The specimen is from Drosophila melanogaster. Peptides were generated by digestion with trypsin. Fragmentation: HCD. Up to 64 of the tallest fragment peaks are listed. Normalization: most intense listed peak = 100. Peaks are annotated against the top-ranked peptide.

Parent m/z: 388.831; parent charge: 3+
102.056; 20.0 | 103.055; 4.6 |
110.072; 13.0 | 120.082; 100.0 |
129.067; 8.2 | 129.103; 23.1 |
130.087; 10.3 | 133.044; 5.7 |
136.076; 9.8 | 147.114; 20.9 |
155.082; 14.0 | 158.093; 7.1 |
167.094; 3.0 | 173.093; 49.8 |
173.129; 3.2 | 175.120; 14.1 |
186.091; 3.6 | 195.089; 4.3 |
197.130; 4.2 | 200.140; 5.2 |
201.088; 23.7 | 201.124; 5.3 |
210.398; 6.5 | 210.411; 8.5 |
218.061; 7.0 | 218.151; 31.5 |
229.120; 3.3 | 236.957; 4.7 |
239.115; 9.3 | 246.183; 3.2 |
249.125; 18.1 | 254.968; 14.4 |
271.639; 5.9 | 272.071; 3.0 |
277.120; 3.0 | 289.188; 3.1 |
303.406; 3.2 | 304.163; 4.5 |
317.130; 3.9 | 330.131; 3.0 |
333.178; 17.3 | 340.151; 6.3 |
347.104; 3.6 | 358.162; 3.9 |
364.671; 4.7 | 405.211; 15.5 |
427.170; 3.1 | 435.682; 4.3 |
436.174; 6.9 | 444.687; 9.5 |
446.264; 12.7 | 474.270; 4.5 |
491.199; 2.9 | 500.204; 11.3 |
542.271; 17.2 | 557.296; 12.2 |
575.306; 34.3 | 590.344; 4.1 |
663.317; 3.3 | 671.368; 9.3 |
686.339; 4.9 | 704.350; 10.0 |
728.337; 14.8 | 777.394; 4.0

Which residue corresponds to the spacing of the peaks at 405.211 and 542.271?
The two peaks differ by 137.060; this matches histidine (H), residue mass 137.059.

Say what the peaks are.
- 175.120: y1
- 304.163: y2
- 405.211: y3
- 542.271: y4
- 271.639: y4 2+
- 728.337: y6
- 364.671: y6 2+
- 444.687: y7 2+
- 277.120: b2
- 158.093: y1-NH3
- 435.682: y7-H2O 2+
- 436.174: y7-NH3 2+
- 500.204: y8-H2O 2+
- 249.125: a2
- 347.104: int EC[Carbamidomethyl]G
- 102.056: immonium E
- 110.072: immonium H
- 120.082: immonium F
- 133.044: immonium C(cam)

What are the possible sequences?
FEC[Carbamidomethyl]GEHTER
Probability: 99%
Not ruled out: -

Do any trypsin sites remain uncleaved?
It has none.